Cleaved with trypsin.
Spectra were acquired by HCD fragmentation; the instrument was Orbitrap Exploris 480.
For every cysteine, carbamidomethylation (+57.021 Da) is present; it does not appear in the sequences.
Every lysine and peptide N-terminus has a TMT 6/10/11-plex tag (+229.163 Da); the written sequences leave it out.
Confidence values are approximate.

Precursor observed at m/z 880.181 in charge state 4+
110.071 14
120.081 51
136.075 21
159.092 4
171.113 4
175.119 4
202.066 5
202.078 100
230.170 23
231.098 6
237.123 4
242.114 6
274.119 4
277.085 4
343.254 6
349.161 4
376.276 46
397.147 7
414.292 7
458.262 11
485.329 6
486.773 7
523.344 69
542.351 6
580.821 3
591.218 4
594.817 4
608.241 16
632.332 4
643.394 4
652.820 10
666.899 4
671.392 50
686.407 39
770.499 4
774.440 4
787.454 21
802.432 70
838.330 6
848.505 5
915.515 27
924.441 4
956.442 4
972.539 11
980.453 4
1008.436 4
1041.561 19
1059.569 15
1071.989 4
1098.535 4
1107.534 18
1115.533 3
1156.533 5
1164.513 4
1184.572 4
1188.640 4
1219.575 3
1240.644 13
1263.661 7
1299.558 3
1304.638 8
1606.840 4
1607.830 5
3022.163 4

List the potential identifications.
1. LAAGEMIGSFGLTEPNHGSDPGSM[+15.9949]ETYFK	99%

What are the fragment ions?
H immonium (110.071), F immonium (120.081), Y immonium (136.075), internal IG (171.113), whole tag (230.170), internal TE (231.098), internal PGS (242.114), internal M[+15.9949]E (277.085), b1+ (343.254), internal PNH (349.161), y1+ (376.276), internal HGSD (397.147), b2+ (414.292), b3+ (485.329), y2+ (523.344), b4+ (542.351), internal PNHGSD (608.241), a5+ (643.394), y9++ (652.820), b5+ (671.392), y3+ (686.407), a6+ (774.440), y4+ (787.454), b6+ (802.432), b7+ (915.515), y15-CH4SO++ (924.441), y15++ (956.442), b8+ (972.539), b9-H2O+ (1041.561), b9+ (1059.569), b20-H2O++ (1098.535), b20++ (1107.534), y19++ (1156.533), b22++ (1184.572), b23-NH3++ (1219.575), y9-CH4SO+ (1240.644), b11+ (1263.661), y9+ (1304.638), b14+ (1606.840), b14+ isotope (1607.830)